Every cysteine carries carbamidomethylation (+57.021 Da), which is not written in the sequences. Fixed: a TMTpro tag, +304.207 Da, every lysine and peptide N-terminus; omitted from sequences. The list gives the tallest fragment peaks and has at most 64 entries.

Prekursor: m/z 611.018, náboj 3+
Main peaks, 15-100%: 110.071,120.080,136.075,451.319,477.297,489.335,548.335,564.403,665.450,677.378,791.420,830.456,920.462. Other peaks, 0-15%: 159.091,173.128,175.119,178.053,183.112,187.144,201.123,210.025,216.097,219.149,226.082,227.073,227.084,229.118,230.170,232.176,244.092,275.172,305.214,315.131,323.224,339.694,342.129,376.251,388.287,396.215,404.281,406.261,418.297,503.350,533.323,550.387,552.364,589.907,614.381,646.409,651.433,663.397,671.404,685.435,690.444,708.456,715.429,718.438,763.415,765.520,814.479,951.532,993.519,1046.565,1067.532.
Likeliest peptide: TAAENEFVTLK - 0.99
Mods: only the fixed ones
Theoretical neutral mass: 1830.0384 Da
Matched intensity: 57%
Cleavages seen: 10 of 10
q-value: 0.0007
Observed mass: 1830.032 Da
Order taken from the database: none
Fragment ions:
mz,ion
451.319,y1
564.403,y2
665.450,y3
406.261,b1
477.297,b2
548.335,b3
677.378,b4
791.420,b5
920.462,b6
1067.532,b7
173.128,int(VT-CO)
183.112,int(VT-H2O)
201.123,int(VT)
216.097,int(EN-CO)
226.082,int(EN-H2O)
244.092,int(EN)
315.131,int(AEN)
120.080,F immonium
305.214,cleaved tag

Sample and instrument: The sample was sourced from Rattus norvegicus. Sample details: material: primary neurons. Protease used: trypsin. The experiment used Orbitrap Exploris 480 as its mass spectrometer. The peak lists were processed by MaxQuant, which moves fragments of known charge to their 1+ m/z.